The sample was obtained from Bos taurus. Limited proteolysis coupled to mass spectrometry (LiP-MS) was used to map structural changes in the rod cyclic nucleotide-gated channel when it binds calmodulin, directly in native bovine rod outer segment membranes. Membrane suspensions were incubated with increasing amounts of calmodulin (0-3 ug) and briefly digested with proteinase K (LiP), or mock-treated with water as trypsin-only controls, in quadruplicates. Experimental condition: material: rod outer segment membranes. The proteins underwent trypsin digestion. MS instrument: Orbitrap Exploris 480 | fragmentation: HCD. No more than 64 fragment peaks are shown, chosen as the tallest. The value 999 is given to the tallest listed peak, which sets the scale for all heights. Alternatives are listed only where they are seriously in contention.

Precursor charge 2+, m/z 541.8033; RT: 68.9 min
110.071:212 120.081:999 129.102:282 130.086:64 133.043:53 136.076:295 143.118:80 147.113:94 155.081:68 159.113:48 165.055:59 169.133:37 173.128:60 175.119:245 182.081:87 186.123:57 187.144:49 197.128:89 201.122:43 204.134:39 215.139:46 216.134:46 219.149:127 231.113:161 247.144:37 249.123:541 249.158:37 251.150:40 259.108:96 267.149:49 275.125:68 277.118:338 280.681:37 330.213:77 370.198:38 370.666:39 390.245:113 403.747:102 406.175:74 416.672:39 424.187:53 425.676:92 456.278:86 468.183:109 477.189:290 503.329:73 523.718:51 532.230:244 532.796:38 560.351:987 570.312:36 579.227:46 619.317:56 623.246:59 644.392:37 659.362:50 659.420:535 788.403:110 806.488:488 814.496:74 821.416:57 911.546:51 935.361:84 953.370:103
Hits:
1. EFFVGLSKR 0.99
Molecular formula: C51H79N13O13; Calculated monoisotopic mass: 1081.5920 Da; Mass error: +0.0 ppm; Intensity explained: 58%; Backbone bonds with an ion: 6 of 8; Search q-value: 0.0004; Protein match: N(G),N(G)-dimethylarginine dimethylaminohydrolase 1 (DDAH1, P56965); Location: 137-145; Protein's organism: Bos taurus; Order not fixed by the main ion series: E1-F2, S7-K8
Ions assigned: 120.081 is immonium F; 173.128 is int LS-CO; 175.119 is y1; 201.122 is int LS; 216.134 is int SK; 219.149 is int FV-CO; 247.144 is int FV; 249.123 is a2; 259.108 is b2-H2O; 277.118 is b2; 280.681 is y5++; 330.213 is y6++; 390.245 is y3; 403.747 is y7++; 406.175 is b3-H2O; 424.187 is b3; 503.329 is y4; 532.796 is prec-H2O++; 560.351 is y5; 659.420 is y6; 806.488 is y7